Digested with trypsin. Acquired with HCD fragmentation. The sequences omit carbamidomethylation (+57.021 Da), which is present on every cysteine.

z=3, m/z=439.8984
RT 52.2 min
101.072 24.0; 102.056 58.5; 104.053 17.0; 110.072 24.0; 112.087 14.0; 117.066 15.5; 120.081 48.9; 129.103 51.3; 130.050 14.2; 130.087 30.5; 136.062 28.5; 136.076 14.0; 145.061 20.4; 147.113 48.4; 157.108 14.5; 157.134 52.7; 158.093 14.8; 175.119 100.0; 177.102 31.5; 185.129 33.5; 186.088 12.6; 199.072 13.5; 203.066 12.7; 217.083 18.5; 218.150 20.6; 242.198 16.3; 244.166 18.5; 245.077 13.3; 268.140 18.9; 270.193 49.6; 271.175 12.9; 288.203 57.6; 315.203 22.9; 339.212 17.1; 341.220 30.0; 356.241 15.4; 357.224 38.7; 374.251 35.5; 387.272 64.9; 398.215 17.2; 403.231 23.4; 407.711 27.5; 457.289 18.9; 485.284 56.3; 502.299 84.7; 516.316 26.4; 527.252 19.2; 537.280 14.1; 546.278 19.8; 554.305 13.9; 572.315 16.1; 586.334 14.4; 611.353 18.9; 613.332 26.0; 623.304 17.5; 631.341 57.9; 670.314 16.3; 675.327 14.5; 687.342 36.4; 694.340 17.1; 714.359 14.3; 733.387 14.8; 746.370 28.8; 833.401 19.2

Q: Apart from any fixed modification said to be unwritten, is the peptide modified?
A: None.

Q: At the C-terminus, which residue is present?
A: Arginine [R].

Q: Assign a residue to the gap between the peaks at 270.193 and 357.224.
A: The distance between the peaks is 87.031, which fits the residue mass of serine (S), 87.032.

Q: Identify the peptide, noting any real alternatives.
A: {"RLSQSDEDVIR": "99%"}

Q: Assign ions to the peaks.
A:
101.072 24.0 [Q immonium]; 102.056 58.5 [E immonium]; 104.053 17.0 [unknown]; 110.072 24.0 [unknown]; 112.087 14.0 [R-NH3 immonium]; 117.066 15.5 [unknown]; 120.081 48.9 [unknown]; 129.103 51.3 [unknown]; 130.050 14.2 [unknown]; 130.087 30.5 [unknown]; 136.062 28.5 [unknown]; 136.076 14.0 [unknown]; 145.061 20.4 [unknown]; 147.113 48.4 [unknown]; 157.108 14.5 [y1-H2O]; 157.134 52.7 [unknown]; 158.093 14.8 [y1-NH3]; 175.119 100.0 [y1]; 177.102 31.5 [unknown]; 185.129 33.5 [unknown]; 186.088 12.6 [unknown]; 199.072 13.5 [unknown]; 203.066 12.7 [int. SD]; 217.083 18.5 [int. DE-CO]; 218.150 20.6 [unknown]; 242.198 16.3 [a2]; 244.166 18.5 [unknown]; 245.077 13.3 [int. DE]; 268.140 18.9 [unknown]; 270.193 49.6 [b2]; 271.175 12.9 [y2-NH3]; 288.203 57.6 [y2]; 315.203 22.9 [unknown]; 339.212 17.1 [b3-H2O]; 341.220 30.0 [unknown]; 356.241 15.4 [unknown]; 357.224 38.7 [b3]; 374.251 35.5 [unknown]; 387.272 64.9 [y3]; 398.215 17.2 [unknown]; 403.231 23.4 [unknown]; 407.711 27.5 [unknown]; 457.289 18.9 [a4]; 485.284 56.3 [b4]; 502.299 84.7 [y4]; 516.316 26.4 [unknown]; 527.252 19.2 [unknown]; 537.280 14.1 [unknown]; 546.278 19.8 [unknown]; 554.305 13.9 [b5-H2O]; 572.315 16.1 [b5]; 586.334 14.4 [unknown]; 611.353 18.9 [unknown]; 613.332 26.0 [y5-H2O]; 623.304 17.5 [unknown]; 631.341 57.9 [y5]; 670.314 16.3 [b6-NH3]; 675.327 14.5 [unknown]; 687.342 36.4 [b6]; 694.340 17.1 [unknown]; 714.359 14.3 [unknown]; 733.387 14.8 [unknown]; 746.370 28.8 [y6]; 833.401 19.2 [y7]

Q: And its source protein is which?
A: WD repeat-containing protein 26 (WDR26, Q9H7D7), residues 119 to 129.

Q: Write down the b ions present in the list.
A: b2, b3, b4, b5 and b6.

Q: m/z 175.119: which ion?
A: The signal at m/z 175.119 corresponds to y1, namely the last residue (R), charge 1+.

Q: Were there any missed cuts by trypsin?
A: Cleavage did not occur after R1; the total is 1.